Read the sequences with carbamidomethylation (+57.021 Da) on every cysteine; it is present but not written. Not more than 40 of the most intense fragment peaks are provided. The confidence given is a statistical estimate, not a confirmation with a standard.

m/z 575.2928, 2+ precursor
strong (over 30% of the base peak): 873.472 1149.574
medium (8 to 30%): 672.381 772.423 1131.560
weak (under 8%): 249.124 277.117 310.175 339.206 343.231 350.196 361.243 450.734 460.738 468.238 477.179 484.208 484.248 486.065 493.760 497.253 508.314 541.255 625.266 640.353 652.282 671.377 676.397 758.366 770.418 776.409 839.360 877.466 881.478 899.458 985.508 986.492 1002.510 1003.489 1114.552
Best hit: FETTYFK(hib)K
Probability: 80%
Runners-up: FETTYFKK(hib) (prob. 5%)
Precursor neutral mass: 1148.571 Da
Ion assignments, taking the likeliest candidate: 1149.574 precursor+; 873.472 y6+; 772.423 y5+; 508.314 y3+; 671.377 y4+; 277.117 b2+; 1003.489 b7+; 1002.510 y7+; 249.124 a2+; 361.243 y2+

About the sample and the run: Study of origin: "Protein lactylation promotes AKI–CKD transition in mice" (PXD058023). The sample under study is from Mus musculus. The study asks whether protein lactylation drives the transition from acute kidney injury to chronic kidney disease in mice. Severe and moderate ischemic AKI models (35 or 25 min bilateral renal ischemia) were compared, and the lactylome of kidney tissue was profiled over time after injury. Sample conditions: material: kidney. Digest: trypsin. Source instrument: timsTOF Pro. Fragment m/z values are singly charged equivalents where a charge could be assigned, and as recorded otherwise.